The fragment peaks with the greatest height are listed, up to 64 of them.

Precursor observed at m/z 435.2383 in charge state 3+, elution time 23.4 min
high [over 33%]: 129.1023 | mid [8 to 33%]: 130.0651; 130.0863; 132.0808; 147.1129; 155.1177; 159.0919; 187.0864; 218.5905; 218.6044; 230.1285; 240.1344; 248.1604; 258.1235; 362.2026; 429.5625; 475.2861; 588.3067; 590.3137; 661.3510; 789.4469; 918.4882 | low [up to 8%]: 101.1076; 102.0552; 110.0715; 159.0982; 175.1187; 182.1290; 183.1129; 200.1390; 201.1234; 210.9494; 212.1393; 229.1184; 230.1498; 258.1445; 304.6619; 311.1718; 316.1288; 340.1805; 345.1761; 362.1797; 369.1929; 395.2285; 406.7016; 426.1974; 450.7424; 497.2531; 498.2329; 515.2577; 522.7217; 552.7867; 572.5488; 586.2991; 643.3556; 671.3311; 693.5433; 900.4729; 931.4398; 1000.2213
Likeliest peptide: KAWEKADINTK (confident, 99%)
Formula: C58H94N16O18 | Monoisotopic mass: 1302.6932 Da | Bond coverage: 10 of 10 | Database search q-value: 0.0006 | Neutral mass: 1302.693 Da
Peak identities:
m/z 101.1076: a1
m/z 102.0552: E immonium
m/z 129.1023: y1-H2O
m/z 130.0863: y1-NH3
m/z 147.1129: y1
m/z 159.0919: W immonium
m/z 182.1290: b2-H2O
m/z 183.1129: b2-NH3
m/z 200.1390: b2
m/z 201.1234: DI-CO internal
m/z 229.1184: DI internal
m/z 230.1285: AW-CO internal
m/z 230.1498: y2-H2O
m/z 240.1344: EK-H2O internal
m/z 248.1604: y2
m/z 258.1235: AW internal
m/z 258.1445: EK internal
m/z 316.1288: WE internal
m/z 345.1761: y3-NH3
m/z 362.2026: y3
m/z 369.1929: b3-NH3
m/z 395.2285: y7^2
m/z 406.7016: b7-NH3^2
m/z 429.5625: p-NH3^3
m/z 450.7424: y8-H2O^2
m/z 475.2861: y4
m/z 497.2531: b4-H2O
m/z 498.2329: b4-NH3
m/z 515.2577: b4
m/z 552.7867: y9^2
m/z 588.3067: y10^2
m/z 590.3137: y5
m/z 643.3556: b5
m/z 661.3510: y6
m/z 789.4469: y7
m/z 900.4729: y8-H2O
m/z 918.4882: y8

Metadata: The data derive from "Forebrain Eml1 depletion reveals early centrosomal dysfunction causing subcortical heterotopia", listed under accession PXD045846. The sample under study is from Mus musculus. Neuro2A cells transfected with BioID constructs, biotin (0.05 mM) overnight, lysis, streptavidin bead enrichment, on-bead reduction, alkylation and trypsin digestion, C18 StageTip cleanup, LC-MS/MS on Q Exactive. Sample details: strain: Neuro2A; material: cells; genotype: BioID-EML1 wild type; treatment: biotin; dose: 0.05 mM; extract: streptavidin pull-down of biotinylated proteins. Digested with trypsin. Spectra were recorded on Q Exactive using HCD fragmentation.